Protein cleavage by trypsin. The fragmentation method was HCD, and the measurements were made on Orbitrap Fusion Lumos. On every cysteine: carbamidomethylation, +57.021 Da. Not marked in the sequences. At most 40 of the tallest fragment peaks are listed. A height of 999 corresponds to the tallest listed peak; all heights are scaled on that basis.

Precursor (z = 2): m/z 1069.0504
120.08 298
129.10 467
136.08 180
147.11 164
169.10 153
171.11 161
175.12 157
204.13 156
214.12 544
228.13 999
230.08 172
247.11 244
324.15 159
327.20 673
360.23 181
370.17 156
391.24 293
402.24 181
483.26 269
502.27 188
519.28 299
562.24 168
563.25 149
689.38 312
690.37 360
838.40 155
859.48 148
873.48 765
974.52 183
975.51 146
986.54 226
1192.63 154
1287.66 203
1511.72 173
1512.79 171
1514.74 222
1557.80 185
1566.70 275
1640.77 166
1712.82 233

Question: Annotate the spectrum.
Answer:
* 147.11 = y1 +K
* 204.13 = y2 +G
* 519.28 = y5 +SLD
* 689.38 = y7 +GI
* 859.48 = y9 +GI
* 974.52 = y10 +N(+0.98)
* 1192.63 = y12 +FA
* 1511.72 = y15 +GFD
* 1640.77 = y16 +E
* 228.13 = b2 +VQ
* 327.20 = b3 +V
* 129.10 = y1-H2O
* 120.08 = Imm-F

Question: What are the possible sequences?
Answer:
  VQVVAEGFDFAN(+0.98)GIGISLDGK, fairly high